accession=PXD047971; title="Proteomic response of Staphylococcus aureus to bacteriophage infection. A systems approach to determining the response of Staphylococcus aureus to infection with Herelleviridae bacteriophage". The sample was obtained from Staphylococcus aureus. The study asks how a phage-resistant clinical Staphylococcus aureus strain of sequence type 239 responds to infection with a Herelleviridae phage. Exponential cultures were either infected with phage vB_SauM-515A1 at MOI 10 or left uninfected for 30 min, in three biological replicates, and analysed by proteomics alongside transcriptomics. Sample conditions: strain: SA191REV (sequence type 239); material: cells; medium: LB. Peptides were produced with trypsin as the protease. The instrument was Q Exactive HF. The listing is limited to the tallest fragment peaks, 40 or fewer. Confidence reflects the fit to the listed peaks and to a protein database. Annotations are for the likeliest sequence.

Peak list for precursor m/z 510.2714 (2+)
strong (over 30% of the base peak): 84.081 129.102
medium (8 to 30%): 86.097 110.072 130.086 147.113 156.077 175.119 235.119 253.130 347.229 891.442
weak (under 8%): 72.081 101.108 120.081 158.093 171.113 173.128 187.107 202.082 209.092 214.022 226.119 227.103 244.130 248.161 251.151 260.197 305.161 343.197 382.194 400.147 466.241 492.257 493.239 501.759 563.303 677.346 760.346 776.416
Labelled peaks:
- imm K-NH3, 84.081
- y1-H2O, 129.102
- y1, 147.113
- y1-NH3, 130.086
- imm L/I, 86.097
- y8, 891.442
- y3, 347.229
- y7, 776.416
- y6, 677.346
- b2-NH3, 227.103
- b2-H2O, 226.119
- imm V, 72.081
- a1, 101.108
- y5, 563.303
- b2, 244.130
- y2, 260.197
- parent-NH3^2+, 501.759
- b7, 760.346
- b3, 343.197
Assignment: KDVNSESIK
Certainty: 99%
Calculated monoisotopic mass: 1018.5295 Da
Mass error: -1.2 ppm
Matched intensity: 70%
Bond coverage: 7 of 8